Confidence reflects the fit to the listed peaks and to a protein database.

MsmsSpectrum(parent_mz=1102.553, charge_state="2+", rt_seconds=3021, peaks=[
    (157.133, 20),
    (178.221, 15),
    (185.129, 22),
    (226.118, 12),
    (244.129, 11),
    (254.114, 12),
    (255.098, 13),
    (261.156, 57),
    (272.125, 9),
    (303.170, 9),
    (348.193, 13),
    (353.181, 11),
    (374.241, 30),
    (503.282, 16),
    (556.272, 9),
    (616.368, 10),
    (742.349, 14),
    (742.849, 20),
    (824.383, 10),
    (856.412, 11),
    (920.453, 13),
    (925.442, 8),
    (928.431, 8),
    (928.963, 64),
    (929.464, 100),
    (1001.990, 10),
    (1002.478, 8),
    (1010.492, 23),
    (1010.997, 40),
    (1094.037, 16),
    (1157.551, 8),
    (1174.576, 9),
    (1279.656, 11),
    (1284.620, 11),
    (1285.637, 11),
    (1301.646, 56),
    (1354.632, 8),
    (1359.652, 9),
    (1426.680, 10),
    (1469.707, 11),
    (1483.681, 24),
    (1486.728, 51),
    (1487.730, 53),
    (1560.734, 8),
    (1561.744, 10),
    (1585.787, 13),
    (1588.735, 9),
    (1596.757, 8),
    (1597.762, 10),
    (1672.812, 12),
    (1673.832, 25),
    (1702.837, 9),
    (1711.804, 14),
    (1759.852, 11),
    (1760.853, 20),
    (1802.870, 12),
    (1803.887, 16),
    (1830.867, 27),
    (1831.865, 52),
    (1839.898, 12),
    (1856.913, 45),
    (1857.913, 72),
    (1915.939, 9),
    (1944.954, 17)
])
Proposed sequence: unknown
Precursor neutral mass: 2203.091 Da

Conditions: The origin of the sample is Homo sapiens. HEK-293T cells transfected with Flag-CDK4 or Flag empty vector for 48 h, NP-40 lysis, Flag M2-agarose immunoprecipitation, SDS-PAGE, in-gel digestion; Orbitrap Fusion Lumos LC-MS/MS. The sample: strain: HEK-293T; material: cells; genotype: Flag empty vector; treatment: anti-Flag immunoprecipitation; time: 48 h after transfection; extract: Flag M2-agarose pull-down, SDS-PAGE. The digest was prepared with trypsin. How were the spectra acquired? On Orbitrap Fusion Lumos, using HCD.